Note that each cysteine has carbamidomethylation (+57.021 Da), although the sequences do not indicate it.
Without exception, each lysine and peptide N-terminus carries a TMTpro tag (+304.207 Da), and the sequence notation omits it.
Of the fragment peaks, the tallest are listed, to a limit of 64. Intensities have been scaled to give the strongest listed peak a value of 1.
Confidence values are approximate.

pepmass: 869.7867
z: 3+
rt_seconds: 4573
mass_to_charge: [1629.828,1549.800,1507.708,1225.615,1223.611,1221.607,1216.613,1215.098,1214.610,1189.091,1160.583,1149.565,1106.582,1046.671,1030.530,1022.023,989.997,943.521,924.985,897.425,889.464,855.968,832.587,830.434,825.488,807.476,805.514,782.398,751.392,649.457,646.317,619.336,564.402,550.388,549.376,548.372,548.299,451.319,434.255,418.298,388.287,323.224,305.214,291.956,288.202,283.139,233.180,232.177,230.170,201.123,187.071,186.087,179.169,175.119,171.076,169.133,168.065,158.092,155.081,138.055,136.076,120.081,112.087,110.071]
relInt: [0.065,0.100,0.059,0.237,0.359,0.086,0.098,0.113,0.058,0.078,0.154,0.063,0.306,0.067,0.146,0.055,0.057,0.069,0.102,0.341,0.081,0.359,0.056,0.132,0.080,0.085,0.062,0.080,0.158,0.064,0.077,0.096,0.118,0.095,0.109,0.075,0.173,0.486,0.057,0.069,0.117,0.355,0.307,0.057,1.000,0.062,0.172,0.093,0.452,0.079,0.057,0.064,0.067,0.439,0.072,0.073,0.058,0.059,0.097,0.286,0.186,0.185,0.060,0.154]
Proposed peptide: QDAYDGKDYIALNEDLR (firm, 99%)
Modified residues: only the fixed ones; Monoisotopic mass: 2606.3473 Da; Error: -3.5 ppm; Backbone bonds with an ion: 12 of 16; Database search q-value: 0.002; Taxon: Homo sapiens; Order taken from the database: Q1-D2, G6-K7, N13-D15
Peak labels:
112.087: Imm-R-NH3
136.076: Imm-Y
158.092: y1-NH3
175.119: y1
187.071: int(DA)
288.202: y2
305.214: cleaved tag
548.299: b2
619.336: b3
646.317: y5
751.392: b8++
782.398: b4
830.434: y7
855.968: y12++
889.464: b10++
897.425: b5
924.985: b11++
943.521: y8
1022.023: y15-NH3++
1030.530: y15++
1106.582: y9
1160.583: b15++
1221.607: y10

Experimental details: Sample origin: Homo sapiens. enzyme=trypsin. Spectra were recorded on Orbitrap Exploris 480 using HCD fragmentation.